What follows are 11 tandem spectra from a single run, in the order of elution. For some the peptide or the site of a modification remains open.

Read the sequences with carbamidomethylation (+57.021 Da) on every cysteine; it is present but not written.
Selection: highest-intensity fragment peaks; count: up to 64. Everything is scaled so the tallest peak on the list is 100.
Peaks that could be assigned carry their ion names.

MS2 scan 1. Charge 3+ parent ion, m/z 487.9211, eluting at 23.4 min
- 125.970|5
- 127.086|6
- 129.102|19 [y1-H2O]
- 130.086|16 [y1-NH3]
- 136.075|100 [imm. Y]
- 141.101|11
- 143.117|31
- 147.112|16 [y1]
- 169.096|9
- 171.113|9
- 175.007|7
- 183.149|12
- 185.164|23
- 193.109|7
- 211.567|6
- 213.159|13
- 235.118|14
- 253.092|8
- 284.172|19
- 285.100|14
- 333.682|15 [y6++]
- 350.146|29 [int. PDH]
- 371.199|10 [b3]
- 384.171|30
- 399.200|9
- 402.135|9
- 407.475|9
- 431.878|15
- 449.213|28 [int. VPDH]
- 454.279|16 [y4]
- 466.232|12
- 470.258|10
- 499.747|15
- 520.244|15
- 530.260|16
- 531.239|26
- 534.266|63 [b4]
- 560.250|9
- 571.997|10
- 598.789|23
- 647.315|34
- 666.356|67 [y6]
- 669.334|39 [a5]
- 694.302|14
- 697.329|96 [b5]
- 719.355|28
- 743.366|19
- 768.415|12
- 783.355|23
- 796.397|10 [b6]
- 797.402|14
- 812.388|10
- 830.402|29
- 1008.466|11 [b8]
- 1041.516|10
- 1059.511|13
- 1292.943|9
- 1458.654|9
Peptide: DRVYYVPDHVAK (99%)
Bond coverage: 6 of 11

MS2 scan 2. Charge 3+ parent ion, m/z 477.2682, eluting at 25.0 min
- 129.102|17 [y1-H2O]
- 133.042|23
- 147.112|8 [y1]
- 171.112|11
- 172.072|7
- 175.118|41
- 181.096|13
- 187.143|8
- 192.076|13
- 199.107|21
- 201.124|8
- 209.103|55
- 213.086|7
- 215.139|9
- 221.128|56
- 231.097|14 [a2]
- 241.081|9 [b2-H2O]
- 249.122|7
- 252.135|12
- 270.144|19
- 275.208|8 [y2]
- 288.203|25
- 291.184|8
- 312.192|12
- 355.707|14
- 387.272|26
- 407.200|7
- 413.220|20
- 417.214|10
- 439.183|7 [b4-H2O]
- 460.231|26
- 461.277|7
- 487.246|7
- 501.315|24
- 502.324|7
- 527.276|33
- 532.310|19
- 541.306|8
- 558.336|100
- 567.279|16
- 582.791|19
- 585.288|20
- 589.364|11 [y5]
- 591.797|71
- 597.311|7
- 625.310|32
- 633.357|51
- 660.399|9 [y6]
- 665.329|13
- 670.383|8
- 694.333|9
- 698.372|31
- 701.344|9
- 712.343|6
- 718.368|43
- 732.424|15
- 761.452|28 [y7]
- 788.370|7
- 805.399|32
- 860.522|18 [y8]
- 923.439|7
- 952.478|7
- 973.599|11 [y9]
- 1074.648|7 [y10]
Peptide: EEPTIVTASNLKK (90%)
Bond coverage: 8 of 12

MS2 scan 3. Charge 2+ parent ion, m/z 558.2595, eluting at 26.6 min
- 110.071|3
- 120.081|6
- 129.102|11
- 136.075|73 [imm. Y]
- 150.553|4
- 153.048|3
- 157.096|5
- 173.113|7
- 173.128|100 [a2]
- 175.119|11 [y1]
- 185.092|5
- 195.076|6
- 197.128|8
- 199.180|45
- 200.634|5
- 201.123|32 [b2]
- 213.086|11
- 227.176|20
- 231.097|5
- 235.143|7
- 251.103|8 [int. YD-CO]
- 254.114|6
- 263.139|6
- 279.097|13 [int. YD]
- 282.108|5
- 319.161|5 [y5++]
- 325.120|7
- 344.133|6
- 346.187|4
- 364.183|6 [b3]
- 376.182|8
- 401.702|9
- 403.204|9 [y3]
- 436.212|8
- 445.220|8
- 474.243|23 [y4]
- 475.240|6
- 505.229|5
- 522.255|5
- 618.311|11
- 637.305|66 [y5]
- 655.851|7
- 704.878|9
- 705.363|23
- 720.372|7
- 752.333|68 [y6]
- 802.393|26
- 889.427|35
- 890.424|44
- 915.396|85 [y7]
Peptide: SLYDYANNR (99%)
Bond coverage: 6 of 8

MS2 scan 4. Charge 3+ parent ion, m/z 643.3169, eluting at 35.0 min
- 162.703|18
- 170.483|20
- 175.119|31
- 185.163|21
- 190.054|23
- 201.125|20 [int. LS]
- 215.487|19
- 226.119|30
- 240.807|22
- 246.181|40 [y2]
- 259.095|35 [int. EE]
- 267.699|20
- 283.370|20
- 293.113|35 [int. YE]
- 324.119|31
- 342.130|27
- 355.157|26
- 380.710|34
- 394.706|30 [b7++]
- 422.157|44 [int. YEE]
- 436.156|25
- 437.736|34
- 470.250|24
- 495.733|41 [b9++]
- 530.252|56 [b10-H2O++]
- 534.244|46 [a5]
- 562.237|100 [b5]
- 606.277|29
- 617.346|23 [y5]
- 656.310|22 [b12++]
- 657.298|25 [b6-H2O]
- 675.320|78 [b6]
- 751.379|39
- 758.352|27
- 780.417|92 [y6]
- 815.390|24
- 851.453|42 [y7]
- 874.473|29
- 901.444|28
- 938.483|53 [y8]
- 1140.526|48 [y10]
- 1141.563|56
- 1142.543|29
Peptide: ATDHHLLSDSAYEELVK (99%)
Bond coverage: 8 of 16

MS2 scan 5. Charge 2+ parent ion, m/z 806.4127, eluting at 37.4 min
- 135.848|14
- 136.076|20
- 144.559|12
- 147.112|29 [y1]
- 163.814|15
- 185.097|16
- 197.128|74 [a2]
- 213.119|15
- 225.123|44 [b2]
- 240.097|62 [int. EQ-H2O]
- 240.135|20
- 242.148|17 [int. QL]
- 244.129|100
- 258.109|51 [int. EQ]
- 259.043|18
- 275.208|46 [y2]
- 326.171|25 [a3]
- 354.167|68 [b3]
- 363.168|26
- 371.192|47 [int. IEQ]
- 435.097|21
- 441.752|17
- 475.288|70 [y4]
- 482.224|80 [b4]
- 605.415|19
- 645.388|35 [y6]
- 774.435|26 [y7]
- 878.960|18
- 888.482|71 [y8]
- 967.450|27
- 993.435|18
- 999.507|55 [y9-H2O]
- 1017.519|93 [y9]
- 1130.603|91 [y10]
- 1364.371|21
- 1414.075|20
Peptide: [-17.0265]-QIEQLENEAVAEKK (99%)
Bond coverage: 10 of 13

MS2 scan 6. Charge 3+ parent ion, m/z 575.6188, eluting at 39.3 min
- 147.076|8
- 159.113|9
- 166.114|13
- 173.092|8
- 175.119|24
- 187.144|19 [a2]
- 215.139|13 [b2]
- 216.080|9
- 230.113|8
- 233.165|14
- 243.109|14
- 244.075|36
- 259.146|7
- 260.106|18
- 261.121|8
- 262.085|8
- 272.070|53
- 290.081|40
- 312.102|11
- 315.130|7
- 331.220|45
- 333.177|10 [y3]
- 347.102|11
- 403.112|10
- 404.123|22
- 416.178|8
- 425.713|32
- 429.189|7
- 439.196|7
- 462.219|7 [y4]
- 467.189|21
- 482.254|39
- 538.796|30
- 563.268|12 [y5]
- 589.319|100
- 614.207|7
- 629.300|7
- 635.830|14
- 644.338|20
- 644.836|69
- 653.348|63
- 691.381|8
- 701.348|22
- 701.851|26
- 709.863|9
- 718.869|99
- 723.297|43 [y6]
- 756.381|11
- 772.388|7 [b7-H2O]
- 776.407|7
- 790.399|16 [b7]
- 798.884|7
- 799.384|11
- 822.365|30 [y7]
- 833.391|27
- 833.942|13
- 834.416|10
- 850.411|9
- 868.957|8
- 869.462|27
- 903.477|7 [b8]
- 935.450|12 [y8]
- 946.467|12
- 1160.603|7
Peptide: ITIDSPYLVCTEGEK (90%)
Bond coverage: 7 of 14

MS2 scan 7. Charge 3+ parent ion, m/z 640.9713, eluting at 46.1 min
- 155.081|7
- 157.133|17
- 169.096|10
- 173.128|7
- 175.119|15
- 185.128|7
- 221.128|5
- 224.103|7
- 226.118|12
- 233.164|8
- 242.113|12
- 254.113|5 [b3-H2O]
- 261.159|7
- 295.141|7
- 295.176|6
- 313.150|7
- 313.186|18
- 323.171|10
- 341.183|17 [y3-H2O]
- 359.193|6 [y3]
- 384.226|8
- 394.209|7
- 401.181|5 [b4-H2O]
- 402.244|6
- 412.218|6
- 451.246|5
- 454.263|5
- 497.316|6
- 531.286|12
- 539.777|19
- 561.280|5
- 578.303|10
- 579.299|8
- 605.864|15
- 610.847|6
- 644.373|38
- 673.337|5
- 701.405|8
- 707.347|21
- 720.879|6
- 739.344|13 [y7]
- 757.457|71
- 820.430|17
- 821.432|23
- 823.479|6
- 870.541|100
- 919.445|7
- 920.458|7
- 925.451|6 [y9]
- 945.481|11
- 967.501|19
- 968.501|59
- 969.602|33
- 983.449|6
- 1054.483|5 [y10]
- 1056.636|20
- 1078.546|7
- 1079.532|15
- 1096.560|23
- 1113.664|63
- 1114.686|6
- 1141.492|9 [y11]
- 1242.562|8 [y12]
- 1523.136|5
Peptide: [+42.0106]-AGTFLFTSESVGEGHPDK (90%)
Bond coverage: 6 of 17
Probably mixed in: ALQFLEQFQR [z=2] - y1 175.119, b2 185.128, b3 313.186, y4 578.303, y5 707.347, y6 820.430, y7 967.501

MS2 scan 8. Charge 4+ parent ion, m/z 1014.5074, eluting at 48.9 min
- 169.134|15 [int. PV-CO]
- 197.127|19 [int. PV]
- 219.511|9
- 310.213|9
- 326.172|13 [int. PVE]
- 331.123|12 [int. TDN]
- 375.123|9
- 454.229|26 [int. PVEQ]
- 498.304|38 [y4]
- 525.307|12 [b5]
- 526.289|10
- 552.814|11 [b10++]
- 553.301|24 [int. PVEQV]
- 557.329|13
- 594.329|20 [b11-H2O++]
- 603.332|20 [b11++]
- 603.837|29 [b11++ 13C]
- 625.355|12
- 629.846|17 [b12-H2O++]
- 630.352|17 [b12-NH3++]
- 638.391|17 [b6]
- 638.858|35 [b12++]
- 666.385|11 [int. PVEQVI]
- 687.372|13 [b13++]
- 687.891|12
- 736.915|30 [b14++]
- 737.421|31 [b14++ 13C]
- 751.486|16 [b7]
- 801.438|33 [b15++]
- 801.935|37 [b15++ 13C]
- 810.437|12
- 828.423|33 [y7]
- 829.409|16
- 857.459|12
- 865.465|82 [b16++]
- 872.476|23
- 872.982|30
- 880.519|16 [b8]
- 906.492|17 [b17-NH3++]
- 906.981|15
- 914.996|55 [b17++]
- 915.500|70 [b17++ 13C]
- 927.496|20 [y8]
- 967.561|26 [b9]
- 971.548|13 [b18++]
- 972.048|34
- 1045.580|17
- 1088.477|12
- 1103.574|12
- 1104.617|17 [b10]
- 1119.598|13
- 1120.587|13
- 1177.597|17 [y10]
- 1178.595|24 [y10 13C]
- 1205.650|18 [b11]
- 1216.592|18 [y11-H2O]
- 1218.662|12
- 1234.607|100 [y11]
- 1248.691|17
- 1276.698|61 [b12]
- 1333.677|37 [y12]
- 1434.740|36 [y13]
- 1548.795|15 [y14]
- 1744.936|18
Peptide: RAPLSLLESHTAPVEQVIFDSTDNTVGYSVSQDHTIK (90%)
Bond coverage: 22 of 36

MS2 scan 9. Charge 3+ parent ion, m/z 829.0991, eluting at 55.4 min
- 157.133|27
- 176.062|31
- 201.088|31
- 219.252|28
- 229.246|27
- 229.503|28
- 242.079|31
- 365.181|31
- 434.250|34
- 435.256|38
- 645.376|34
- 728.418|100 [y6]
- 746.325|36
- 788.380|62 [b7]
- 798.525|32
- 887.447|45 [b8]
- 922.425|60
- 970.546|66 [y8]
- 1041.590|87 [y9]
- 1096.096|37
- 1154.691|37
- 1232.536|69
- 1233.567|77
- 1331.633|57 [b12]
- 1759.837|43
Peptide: KSVNETEVTDEVIAELPEELLK (90%)
Bond coverage: 6 of 21

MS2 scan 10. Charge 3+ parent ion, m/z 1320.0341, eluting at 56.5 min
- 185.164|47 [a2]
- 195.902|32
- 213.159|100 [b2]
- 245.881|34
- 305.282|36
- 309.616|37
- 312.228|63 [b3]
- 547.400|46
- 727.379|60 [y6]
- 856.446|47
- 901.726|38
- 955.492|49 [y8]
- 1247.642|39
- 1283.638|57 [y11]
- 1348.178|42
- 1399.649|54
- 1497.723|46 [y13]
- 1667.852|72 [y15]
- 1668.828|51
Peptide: VLVVGAGGLGCPALPYLAGAGVGQIGIVDNDVVETSNLHR (60%)

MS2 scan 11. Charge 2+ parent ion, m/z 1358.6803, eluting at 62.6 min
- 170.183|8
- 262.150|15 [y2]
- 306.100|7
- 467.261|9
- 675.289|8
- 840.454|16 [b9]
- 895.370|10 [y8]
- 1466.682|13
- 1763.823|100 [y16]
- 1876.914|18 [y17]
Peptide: VGGNALSQLLPSLEESLIETSNSDSR (60%)

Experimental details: The sample was sourced from Saccharomyces cerevisiae. RNase I-digested lysates; anti-FLAG immunopurification of ribosomes; sucrose cushion pelleting; short SDS-PAGE, in-gel trypsin digestion; nanoLC C18 reversed-phase, 60 min gradient; data-dependent HCD MS/MS on Orbitrap Fusion Lumos or Q Exactive. Conditions of this sample: method: Orbitrap Fusion Lumos, C-terminal FLAG tag dataset. The proteins underwent trypsin digestion.